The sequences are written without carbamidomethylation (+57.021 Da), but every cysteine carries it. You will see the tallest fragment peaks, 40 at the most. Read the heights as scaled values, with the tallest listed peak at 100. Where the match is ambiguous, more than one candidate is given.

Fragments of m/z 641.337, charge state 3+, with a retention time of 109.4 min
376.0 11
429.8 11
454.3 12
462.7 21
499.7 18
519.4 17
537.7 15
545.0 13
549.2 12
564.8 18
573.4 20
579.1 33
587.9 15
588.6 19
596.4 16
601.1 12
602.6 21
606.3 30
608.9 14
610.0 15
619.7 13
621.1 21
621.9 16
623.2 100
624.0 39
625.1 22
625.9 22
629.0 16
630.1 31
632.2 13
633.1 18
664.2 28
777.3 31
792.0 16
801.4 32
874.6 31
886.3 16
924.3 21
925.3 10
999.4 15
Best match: DKEGQDVLLFIDNIFR (prob. 99%)
Calculated mass: 1920.9945 Da | Explained intensity: 34% | Residues the ladder does not order: D1-L8, N13-I14
Fragment ions: 462.7 is y7(2+) | 499.7 is b9(2+) | 519.4 is y8(2+) | 549.2 is y4 | 573.4 is b10(2+) | 630.1 is b11(2+) | 664.2 is y5 | 777.3 is y6 | 792.0 is b14-H2O(2+) | 801.4 is b14(2+) | 874.6 is b15(2+) | 924.3 is y7 | 925.3 is y7 M+1

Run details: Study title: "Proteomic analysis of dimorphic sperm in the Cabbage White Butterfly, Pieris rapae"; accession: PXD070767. Sample organism: Pieris rapae rapae. Sperm from ejaculatory duct separated by panning in PBS with protease inhibitor, pelleted; tryptic peptides on 50 cm PepMap C18, 240 min gradient, Orbitrap Fusion Lumos DDA positive mode, CID MS2; label-free quantification in Proteome Discoverer 2.4. Experimental condition: health: wild-caught adult male. Protease for the digest: trypsin. Instrument: Orbitrap Fusion Lumos; fragmentation: CID. The fragment scans are low resolution (about ±0.5 m/z).